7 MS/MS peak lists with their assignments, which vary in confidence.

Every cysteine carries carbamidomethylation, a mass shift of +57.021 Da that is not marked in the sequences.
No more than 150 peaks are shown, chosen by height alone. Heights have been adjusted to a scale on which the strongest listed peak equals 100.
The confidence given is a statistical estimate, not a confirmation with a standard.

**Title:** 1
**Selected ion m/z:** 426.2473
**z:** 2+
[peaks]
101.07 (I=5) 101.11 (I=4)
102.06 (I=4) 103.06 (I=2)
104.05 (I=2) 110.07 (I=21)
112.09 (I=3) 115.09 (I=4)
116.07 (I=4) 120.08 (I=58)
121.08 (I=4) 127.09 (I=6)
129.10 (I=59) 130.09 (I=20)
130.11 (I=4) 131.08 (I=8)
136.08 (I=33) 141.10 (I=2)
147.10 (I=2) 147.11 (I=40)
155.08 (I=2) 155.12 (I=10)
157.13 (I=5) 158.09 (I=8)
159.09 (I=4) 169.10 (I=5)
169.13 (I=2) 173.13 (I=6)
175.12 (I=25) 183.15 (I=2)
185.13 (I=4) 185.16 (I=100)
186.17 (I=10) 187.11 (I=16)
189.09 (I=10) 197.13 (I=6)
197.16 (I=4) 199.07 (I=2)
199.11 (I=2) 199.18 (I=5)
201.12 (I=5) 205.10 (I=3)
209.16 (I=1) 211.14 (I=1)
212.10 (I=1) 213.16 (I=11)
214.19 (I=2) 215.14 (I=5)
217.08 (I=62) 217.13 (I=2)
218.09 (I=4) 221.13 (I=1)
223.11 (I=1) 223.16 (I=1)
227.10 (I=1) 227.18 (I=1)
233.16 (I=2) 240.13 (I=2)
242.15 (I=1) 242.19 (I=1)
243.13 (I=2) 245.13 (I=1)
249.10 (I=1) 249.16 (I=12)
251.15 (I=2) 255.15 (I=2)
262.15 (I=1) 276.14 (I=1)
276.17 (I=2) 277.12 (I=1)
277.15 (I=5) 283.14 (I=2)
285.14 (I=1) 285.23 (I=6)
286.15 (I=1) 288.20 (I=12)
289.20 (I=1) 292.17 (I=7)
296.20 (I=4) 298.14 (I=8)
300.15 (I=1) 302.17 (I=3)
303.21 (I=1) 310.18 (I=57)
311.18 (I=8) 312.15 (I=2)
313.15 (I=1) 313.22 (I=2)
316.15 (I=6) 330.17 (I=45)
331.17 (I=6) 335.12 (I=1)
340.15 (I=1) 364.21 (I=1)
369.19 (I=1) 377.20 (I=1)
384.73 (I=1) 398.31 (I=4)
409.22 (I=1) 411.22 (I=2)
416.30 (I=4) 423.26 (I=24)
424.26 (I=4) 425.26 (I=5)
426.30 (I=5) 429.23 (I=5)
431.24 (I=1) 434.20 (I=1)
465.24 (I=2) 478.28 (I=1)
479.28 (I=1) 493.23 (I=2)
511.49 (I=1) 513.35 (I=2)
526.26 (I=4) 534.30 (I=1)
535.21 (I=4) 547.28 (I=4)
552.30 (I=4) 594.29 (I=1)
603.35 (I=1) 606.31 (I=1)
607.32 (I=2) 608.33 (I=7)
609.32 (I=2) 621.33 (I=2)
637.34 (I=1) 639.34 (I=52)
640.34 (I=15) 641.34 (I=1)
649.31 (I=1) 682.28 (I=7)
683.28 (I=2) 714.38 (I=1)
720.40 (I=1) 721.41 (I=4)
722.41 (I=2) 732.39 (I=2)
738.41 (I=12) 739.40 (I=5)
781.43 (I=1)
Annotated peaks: y1 +K at 147.11; y2 +Y at 310.18; y3 +L at 423.26; y4 +E at 552.30; y5 +S at 639.34; y6 +V at 738.41; b2 +LV at 213.16; b4 +SE at 429.23; y1-H2O at 129.10; y1-NH3 at 130.09; y2-H2O at 292.17; y4-H2O at 534.30; y5-H2O at 621.33; y6-H2O at 720.40; b4-H2O at 411.22; a2 at 185.16; internal VSE-H2O at 298.14; internal SEL-H2O at 312.15; internal VSE at 316.15; internal SEL at 330.17; internal SELY at 493.23; K immonium at 101.11; E immonium at 102.06; Y immonium at 136.08; y1-H2O isotope at 130.11; a2 isotope at 186.17; y2 isotope at 311.18; internal SEL isotope at 331.17; y3 isotope at 424.26; y5 isotope at 640.34; y5 2nd isotope at 641.34
Best candidate: LVSELYK (very high, 99%)
Precursor mass error: +0.0 ppm; Share of listed intensity explained: 53%; Backbone bonds with an ion: 6 of 6; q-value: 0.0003; Observed mass: 850.480 Da

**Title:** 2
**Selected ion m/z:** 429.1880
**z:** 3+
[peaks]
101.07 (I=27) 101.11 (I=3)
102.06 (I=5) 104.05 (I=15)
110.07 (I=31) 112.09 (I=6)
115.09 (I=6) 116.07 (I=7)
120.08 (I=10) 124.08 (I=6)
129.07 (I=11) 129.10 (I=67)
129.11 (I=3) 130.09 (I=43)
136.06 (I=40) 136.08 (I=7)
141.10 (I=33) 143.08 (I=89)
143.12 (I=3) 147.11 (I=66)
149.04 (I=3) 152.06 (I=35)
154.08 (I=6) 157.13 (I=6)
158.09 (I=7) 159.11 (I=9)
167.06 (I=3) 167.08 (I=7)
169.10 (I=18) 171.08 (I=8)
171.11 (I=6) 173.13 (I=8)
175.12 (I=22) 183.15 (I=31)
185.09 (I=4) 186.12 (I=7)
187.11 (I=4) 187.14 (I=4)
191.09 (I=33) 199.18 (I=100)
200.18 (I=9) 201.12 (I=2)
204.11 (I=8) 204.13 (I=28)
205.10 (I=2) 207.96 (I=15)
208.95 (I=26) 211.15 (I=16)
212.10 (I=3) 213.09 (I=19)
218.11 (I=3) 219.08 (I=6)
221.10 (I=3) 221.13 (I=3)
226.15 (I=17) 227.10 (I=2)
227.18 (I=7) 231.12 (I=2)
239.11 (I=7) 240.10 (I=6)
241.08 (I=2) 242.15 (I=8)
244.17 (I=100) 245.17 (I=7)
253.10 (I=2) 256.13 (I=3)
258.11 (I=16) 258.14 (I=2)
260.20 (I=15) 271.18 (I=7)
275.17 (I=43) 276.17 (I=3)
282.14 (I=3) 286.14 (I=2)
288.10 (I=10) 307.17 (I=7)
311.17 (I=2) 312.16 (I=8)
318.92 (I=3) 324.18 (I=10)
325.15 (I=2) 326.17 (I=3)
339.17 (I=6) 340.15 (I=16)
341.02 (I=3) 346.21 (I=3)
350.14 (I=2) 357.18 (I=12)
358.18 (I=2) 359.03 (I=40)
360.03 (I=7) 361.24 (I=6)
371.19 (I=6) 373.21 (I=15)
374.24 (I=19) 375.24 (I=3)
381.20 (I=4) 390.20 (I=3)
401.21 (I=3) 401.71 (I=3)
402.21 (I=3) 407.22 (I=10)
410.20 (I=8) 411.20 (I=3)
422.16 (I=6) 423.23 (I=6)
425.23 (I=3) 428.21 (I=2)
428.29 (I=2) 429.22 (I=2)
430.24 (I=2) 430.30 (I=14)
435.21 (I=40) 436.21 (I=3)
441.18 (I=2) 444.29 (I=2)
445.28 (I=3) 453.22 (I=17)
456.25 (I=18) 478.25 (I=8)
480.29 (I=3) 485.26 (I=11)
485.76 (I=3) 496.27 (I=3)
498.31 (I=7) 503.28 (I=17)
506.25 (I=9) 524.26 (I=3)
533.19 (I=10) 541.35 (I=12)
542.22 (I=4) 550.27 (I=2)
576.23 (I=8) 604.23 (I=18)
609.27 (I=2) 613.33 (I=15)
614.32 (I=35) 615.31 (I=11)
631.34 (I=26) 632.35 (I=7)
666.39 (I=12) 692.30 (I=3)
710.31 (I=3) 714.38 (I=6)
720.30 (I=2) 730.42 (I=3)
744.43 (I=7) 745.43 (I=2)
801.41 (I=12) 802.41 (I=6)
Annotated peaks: y1 +K at 147.11; y2 +I at 260.20; y3 +T at 361.24; y4 +H at 498.31; y6 +SE at 714.38; y7 +S at 801.41; y7++ at 401.21; b2 +SM at 219.08; y1-H2O at 129.10; y1-NH3 at 130.09; y4-H2O at 480.29; b3-H3PO4 at 288.10; a2 at 191.09; K immonium at 101.11; E immonium at 102.06; M immonium at 104.05; H immonium at 110.07; y7++ isotope at 401.71; y7 isotope at 802.41
Best candidate: SMS(+79.97)VSSEHTIK (high, 95%) or S(+79.97)MSVSSEHTIK (very low, 5%)
Positional isomers that this scan does not fully resolve.
Precursor mass error: +0.0 ppm; Share of listed intensity explained: 19%; Backbone bonds with an ion: 7 of 10; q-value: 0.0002; Observed mass: 1284.542 Da

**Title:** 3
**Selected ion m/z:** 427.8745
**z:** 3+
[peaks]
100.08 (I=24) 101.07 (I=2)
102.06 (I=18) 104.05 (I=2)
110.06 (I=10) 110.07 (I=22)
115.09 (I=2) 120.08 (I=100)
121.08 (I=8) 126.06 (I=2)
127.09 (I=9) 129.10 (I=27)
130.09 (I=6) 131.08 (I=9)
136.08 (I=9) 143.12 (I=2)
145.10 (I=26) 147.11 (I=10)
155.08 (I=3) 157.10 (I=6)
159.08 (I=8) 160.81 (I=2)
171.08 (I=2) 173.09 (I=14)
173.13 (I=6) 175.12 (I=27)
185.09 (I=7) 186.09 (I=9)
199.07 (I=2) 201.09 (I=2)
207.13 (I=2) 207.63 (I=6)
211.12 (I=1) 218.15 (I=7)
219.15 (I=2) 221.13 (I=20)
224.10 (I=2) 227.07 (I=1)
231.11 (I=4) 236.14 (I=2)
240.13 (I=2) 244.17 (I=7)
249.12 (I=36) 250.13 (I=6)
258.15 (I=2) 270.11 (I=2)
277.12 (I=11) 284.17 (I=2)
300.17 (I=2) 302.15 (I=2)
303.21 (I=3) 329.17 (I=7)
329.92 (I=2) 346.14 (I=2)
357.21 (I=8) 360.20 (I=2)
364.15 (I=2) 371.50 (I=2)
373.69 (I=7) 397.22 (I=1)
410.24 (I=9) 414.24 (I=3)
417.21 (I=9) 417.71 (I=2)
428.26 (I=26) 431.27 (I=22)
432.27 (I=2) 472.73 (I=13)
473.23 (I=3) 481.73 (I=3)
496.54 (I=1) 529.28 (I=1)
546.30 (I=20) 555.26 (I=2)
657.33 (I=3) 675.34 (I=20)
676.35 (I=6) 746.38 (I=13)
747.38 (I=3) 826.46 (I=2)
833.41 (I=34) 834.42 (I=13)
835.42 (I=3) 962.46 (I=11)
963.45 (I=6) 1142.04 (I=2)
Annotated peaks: y1 +R at 175.12; y2 +K at 303.21; y3 +Q at 431.27; y4 +D at 546.30; y5 +E at 675.34; y6 +A at 746.38; y6++ at 373.69; y7 +S at 833.41; y7++ at 417.21; y8 +E at 962.46; y8++ at 481.73; y9++ +F at 555.26; b2 +AT at 173.09; y3-NH3 at 414.24; y3-NH3++ at 207.63; y4-NH3 at 529.28; y5-H2O at 657.33; y5-H2O++ at 329.17; y8-H2O++ at 472.73; b2-H2O at 155.08; b3-H2O at 302.15; a2 at 145.10; internal SA-CO at 131.08; internal SA at 159.08; internal AE at 201.09; internal TF-CO at 221.13; internal TF-H2O at 231.11; internal TF at 249.12; internal FE at 277.12; internal FES-H2O at 346.14; internal FES at 364.15; Q immonium at 101.07; E immonium at 102.06; F immonium at 120.08; F immonium isotope at 121.08; internal TF isotope at 250.13; y7++ isotope at 417.71; y3 isotope at 432.27; y8-H2O++ isotope at 473.23; y5 isotope at 676.35; y6 isotope at 747.38; y7 isotope at 834.42; y7 2nd isotope at 835.42
Best candidate: ATFESAEDQKR (very high, 99%)
Precursor mass error: +1.5 ppm; Share of listed intensity explained: 67%; Backbone bonds with an ion: 9 of 10; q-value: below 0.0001; Observed mass: 1280.602 Da

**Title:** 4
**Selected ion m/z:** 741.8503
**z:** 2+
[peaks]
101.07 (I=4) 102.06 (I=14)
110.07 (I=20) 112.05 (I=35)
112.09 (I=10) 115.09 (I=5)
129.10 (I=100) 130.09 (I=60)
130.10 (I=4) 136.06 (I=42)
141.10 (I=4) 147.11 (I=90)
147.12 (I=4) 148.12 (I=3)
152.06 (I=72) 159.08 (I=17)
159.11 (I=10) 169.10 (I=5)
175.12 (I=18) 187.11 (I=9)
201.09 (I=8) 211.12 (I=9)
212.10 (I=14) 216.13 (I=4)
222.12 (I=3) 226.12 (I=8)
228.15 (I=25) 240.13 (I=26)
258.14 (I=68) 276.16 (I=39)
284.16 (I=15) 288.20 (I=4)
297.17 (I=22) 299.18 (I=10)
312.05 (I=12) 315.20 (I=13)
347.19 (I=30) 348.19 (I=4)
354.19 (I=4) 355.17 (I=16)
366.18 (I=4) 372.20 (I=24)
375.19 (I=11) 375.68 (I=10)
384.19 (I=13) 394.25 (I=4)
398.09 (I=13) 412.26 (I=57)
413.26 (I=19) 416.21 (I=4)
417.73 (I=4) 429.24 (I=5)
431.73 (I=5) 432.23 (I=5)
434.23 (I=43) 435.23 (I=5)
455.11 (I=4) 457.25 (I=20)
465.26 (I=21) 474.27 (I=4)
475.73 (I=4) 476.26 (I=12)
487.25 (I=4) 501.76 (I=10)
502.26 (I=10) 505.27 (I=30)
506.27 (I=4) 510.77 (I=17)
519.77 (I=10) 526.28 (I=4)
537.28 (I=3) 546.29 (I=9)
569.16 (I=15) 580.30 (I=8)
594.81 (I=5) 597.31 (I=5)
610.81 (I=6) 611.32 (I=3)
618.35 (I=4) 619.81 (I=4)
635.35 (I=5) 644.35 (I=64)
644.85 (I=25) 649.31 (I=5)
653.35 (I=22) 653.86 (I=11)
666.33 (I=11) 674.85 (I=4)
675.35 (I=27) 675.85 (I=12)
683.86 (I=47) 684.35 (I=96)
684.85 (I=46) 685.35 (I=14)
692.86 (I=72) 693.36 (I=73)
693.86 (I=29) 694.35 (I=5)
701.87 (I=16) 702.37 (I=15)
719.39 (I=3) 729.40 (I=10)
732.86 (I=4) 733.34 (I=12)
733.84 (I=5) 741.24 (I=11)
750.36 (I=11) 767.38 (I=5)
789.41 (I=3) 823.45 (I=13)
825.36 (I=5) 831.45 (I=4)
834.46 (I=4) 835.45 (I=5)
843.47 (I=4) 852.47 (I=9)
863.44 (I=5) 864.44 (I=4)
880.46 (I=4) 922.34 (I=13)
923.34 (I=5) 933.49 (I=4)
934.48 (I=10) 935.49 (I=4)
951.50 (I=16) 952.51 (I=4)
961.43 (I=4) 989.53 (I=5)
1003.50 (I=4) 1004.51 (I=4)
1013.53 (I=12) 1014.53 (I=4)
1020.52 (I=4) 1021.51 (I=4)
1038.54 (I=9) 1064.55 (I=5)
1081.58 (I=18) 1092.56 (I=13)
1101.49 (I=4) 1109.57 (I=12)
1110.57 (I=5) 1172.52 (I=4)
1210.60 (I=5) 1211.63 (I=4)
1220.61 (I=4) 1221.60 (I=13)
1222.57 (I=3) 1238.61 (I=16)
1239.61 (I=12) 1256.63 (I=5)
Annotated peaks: y1 +K at 147.11; y2 +E at 276.16; y3 +A at 347.19; y4 +S at 434.23; y5 +A at 505.27; y6 +I at 618.35; y7 +T at 719.39; b3 +QSR at 372.20; b5 +PQ at 597.31; y1-H2O at 129.10; y1-NH3 at 130.09; y2-H2O at 258.14; y4-H2O at 416.21; y5-H2O at 487.25; y10-H3PO4 at 1013.53; b3-H2O at 354.19; b3-NH3 at 355.17; b6-H3PO4 at 666.33; b7-H3PO4 at 767.38; b7-H3PO4++ at 384.19; b8-H3PO4 at 880.46; b8-NH3 at 961.43; b9-H3PO4 at 951.50; b9-H3PO4++ at 476.26; b10-H3PO4 at 1038.54; b10-H3PO4++ at 519.77; b11-H3PO4 at 1109.57; b12-H3PO4 at 1238.61; b12-H3PO4++ at 619.81; a1 at 101.07; prec-H3PO4++ at 692.86; prec-NH3++ at 733.34; E immonium at 102.06; R-NH3 immonium at 112.09; y1-H2O isotope at 130.10; y1 isotope at 148.12; y3 isotope at 348.19; y5 isotope at 506.27; prec-H3PO4++ isotope at 693.36; prec-H3PO4++ 2nd isotope at 693.86; b9-H3PO4 isotope at 952.51; y10-H3PO4 isotope at 1014.53; b11-H3PO4 isotope at 1110.57; b12-H3PO4 isotope at 1239.61
Best candidate: QSRPQS(+79.97)TIASAEK (low, 50%) or QSRPQST(+79.97)IASAEK (low, 45%)
Positional isomers that this scan does not fully resolve.
Observed mass: 1481.686 Da

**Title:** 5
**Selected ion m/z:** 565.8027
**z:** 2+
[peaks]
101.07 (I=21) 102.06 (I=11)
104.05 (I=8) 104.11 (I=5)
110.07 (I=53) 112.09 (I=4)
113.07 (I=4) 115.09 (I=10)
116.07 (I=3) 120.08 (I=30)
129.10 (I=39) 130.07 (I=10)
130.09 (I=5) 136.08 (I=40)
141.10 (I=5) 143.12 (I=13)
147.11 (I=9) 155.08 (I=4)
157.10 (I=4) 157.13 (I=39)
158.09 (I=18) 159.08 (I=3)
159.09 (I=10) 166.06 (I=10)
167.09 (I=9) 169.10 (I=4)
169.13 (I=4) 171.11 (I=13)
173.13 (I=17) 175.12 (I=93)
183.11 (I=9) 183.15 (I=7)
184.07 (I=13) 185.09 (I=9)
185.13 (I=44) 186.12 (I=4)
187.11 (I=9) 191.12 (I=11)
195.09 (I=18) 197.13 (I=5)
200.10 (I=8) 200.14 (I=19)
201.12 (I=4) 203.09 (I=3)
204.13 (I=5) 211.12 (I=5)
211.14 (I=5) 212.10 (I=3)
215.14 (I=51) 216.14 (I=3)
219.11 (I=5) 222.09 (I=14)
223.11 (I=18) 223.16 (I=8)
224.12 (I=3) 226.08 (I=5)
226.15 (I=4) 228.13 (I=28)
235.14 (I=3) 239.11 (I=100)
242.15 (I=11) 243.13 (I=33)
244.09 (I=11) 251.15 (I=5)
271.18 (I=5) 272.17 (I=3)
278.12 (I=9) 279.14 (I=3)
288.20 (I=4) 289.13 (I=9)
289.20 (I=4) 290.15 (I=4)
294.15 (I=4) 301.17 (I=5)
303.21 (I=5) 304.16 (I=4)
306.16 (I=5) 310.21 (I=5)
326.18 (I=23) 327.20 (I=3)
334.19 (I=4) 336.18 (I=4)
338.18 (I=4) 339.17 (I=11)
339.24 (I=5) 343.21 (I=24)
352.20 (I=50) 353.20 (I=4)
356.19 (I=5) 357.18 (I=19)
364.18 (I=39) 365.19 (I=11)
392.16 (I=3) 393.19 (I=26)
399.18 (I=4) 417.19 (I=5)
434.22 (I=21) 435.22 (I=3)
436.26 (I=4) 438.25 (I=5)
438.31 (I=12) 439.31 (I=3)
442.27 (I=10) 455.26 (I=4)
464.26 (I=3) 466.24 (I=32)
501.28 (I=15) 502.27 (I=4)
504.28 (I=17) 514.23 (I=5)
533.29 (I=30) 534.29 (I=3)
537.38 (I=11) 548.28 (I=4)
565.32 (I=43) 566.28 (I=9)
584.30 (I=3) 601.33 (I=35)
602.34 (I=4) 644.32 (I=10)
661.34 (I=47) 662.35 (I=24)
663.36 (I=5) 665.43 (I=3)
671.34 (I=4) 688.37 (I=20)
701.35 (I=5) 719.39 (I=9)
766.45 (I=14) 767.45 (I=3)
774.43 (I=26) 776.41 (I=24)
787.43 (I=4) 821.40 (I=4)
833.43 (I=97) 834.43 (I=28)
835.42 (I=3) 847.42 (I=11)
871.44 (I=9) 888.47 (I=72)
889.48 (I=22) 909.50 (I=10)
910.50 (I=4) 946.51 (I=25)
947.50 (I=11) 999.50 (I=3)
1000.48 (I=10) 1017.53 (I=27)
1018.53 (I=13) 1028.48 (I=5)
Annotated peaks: y1 +R at 175.12; y2 +M at 306.16; y3 +Q at 434.22; y4 +V at 533.29; y5 +Q at 661.34; y6 +L at 774.43; y7 +N at 888.47; b2 +IE at 243.13; b3 +N at 357.18; y1-NH3 at 158.09; y2-NH3 at 289.13; y3-NH3 at 417.19; y5-NH3 at 644.32; y7-NH3 at 871.44; y8-H2O at 999.50; y8-NH3 at 1000.48; b3-H2O at 339.17; a2 at 215.14; internal NLQ at 356.19; internal NLQV at 455.26; Q immonium at 101.07; E immonium at 102.06; M immonium at 104.05; R-NH3 immonium at 112.09; a2 isotope at 216.14; y3 isotope at 435.22; y4 isotope at 534.29; y7 isotope at 889.48
Best candidate: IENLQVQMR (very high, 99%)
Precursor mass error: -0.5 ppm; Share of listed intensity explained: 26%; Backbone bonds with an ion: 7 of 8; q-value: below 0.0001; Observed mass: 1129.591 Da

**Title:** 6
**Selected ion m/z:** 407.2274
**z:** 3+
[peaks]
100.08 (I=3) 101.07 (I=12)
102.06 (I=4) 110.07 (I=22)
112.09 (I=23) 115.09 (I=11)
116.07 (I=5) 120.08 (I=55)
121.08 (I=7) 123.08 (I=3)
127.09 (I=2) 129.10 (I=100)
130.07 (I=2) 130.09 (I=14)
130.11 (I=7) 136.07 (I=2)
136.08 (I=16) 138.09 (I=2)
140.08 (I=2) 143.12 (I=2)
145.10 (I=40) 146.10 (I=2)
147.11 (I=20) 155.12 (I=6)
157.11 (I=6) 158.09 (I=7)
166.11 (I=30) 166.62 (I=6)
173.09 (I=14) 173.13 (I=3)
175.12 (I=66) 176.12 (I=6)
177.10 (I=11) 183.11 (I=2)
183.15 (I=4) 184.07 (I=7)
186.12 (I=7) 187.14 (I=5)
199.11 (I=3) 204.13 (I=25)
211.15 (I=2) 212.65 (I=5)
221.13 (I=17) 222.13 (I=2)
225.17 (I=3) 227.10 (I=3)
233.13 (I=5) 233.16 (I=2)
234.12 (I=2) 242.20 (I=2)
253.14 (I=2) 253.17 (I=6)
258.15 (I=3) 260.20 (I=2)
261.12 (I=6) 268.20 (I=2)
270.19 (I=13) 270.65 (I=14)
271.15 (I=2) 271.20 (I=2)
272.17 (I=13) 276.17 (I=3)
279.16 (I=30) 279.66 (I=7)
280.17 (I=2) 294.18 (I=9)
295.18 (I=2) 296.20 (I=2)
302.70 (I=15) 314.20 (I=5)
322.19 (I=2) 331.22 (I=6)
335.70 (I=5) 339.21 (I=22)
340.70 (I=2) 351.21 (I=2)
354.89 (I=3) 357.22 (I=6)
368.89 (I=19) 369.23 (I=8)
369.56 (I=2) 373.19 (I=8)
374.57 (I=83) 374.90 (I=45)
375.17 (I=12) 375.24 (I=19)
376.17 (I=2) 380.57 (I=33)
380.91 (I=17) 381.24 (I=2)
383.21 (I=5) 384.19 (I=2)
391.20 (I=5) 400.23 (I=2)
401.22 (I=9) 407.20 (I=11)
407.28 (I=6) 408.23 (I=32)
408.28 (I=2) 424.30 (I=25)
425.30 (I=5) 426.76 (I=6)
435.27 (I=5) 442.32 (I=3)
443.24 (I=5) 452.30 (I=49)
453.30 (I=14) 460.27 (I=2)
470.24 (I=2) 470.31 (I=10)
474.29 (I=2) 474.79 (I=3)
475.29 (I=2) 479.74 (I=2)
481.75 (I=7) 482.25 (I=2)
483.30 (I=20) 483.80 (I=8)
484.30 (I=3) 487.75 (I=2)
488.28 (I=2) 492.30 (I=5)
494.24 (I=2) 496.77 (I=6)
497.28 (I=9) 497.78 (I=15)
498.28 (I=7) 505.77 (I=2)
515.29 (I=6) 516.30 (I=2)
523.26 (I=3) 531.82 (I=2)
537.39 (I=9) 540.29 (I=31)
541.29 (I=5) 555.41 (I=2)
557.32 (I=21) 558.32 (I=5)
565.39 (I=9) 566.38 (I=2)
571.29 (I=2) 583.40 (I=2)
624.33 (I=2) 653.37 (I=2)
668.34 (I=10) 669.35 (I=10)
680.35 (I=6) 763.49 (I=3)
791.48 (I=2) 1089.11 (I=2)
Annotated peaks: y1 +R at 175.12; y2 +R at 331.22; y2++ at 166.11; y3 +E at 460.27; y4 +P at 557.32; y4++ at 279.16; y5++ +L at 335.70; b2 +RL at 270.19; y1-H2O at 157.11; y1-NH3 at 158.09; y2-NH3 at 314.20; y3-NH3 at 443.24; y4-NH3 at 540.29; y4-NH3++ at 270.65; y5-NH3 at 653.37; y7-H3PO4++ at 426.76; y8-H3PO4++ at 483.30; b2-NH3 at 253.17; b2-NH3++ at 127.09; b3-H3PO4 at 339.21; b4-H3PO4 at 452.30; b5-H3PO4 at 565.39; b7-H3PO4 at 791.48; b8-H3PO4++ at 474.29; a2 at 242.20; prec-H3PO4+++ at 374.57; internal PER at 383.21; E immonium at 102.06; R-NH3 immonium at 112.09; y2++ isotope at 166.62; y1 isotope at 176.12; y4-NH3++ isotope at 271.15; b2 isotope at 271.20; y4++ isotope at 279.66; y4++ 2nd isotope at 280.17; prec-H3PO4+++ isotope at 374.90; prec-H3PO4+++ 2nd isotope at 375.24; b4-H3PO4 isotope at 453.30; y8-H3PO4++ isotope at 483.80; y8-H3PO4++ 2nd isotope at 484.30; y4-NH3 isotope at 541.29; y4 isotope at 558.32
Best candidate: RLS(+79.97)ILPERR (very high, 99%)
Precursor mass error: +0.5 ppm; Share of listed intensity explained: 41%; Backbone bonds with an ion: 6 of 8; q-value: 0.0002; Observed mass: 1218.660 Da

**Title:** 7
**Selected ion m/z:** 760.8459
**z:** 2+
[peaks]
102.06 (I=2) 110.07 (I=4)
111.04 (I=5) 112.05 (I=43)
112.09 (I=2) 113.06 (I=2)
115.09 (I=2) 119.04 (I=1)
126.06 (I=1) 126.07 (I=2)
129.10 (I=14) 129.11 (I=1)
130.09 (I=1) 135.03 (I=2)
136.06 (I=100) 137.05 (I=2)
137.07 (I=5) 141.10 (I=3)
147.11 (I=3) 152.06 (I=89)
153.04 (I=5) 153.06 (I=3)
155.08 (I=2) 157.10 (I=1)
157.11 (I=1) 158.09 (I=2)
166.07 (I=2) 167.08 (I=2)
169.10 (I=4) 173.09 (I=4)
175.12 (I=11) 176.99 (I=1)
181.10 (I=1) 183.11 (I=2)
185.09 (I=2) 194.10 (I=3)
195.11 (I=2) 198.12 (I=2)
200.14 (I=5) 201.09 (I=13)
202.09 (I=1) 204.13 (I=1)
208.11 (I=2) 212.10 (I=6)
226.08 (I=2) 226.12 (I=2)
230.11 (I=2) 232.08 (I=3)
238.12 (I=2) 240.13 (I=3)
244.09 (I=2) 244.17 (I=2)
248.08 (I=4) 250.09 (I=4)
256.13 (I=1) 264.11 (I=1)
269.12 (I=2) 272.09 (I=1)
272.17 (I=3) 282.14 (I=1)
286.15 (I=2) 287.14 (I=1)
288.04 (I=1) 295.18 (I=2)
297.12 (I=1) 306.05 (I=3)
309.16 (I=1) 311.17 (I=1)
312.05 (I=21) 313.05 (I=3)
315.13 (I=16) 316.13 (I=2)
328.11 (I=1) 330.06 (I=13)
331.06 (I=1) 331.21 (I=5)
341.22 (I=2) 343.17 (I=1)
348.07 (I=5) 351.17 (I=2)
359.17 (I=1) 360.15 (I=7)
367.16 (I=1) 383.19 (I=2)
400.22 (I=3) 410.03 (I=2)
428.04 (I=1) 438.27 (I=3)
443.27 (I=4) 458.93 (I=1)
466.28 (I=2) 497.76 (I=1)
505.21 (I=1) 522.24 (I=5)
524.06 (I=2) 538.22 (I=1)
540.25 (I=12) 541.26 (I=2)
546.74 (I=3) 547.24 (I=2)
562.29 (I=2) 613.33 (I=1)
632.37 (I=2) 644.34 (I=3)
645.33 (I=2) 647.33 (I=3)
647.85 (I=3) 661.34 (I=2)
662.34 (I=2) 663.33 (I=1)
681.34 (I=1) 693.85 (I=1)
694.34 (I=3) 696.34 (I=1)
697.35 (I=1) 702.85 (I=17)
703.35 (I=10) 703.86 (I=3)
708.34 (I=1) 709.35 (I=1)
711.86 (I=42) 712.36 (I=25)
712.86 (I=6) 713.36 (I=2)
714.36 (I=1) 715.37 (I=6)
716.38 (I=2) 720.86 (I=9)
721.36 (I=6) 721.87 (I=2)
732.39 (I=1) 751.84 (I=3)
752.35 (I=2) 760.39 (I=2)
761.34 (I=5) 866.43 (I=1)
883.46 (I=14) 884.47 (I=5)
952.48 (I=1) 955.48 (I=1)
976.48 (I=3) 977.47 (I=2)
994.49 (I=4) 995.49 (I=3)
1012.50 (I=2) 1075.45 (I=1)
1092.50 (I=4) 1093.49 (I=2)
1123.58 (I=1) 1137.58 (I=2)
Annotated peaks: y1 +R at 175.12; y3 +GV at 331.21; y7 at 715.37; y9 +PA at 883.46; b2 +ER at 286.15; b3 +G at 343.17; y1-H2O at 157.11; y1-NH3 at 158.09; y9-NH3 at 866.43; y10-H3PO4 at 952.48; y13-H3PO4++ at 647.33; b2-NH3 at 269.12; b5-H3PO4 at 540.25; b7-H3PO4 at 708.34; b11-H3PO4 at 1092.50; a1 at 102.06; prec-H3PO4++ at 711.86; prec-H2O++ at 751.84; R-NH3 immonium at 112.09; R immonium at 129.11; b5-H3PO4 isotope at 541.26; b7-H3PO4 isotope at 709.35; prec-H3PO4++ isotope at 712.36; prec-H3PO4++ 2nd isotope at 712.86; prec-H3PO4++ 3rd isotope at 713.36; y7 isotope at 716.38; y9 isotope at 884.47
Best candidate: ERGQS(+79.97)PAPSAEGVR (high, 90%)
Precursor mass error: -0.5 ppm; Share of listed intensity explained: 21%; Backbone bonds with an ion: 6 of 13; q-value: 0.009; Observed mass: 1519.677 Da

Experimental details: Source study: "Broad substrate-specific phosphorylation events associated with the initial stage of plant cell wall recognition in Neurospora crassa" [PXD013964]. The sample comes from Neurospora crassa. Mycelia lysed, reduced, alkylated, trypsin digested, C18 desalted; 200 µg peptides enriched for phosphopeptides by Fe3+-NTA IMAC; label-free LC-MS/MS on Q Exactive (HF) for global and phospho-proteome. Proteins were digested with trypsin.